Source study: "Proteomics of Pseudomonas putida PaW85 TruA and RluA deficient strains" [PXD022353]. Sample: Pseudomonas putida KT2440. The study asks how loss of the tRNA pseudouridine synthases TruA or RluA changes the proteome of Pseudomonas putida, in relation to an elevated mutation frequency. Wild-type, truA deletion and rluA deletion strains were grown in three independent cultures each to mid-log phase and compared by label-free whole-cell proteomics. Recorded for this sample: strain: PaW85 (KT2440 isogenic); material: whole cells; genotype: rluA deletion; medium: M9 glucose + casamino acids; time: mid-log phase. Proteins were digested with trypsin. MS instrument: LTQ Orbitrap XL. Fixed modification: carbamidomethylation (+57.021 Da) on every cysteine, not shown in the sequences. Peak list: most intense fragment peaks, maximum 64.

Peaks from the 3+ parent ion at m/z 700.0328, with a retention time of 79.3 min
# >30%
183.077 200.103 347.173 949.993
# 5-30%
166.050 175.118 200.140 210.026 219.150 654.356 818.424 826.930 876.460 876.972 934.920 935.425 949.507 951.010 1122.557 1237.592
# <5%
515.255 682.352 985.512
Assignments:
654.36 → y_5
985.51 → y_8 +TMV
1237.59 → y_10 +N(+0.98)H
826.93 → y_14++
876.46 → y_15++ +V
949.99 → y_16++ +F
200.10 → b_2 +AQ
347.17 → b_3 +F
183.08 → b_2-NH3
ID: AQFVSTVKN(+0.98)HTMVHEQLK - strong
Molecular formula: C92H148N26O28S
Calculated monoisotopic mass: 2097.0677 Da
Mass error: +4.2 ppm
Species: Pseudomonas putida
Residues whose order the peaks leave open: A1-Q2, S5-K8, N9-H10, T11-V13, H14-K18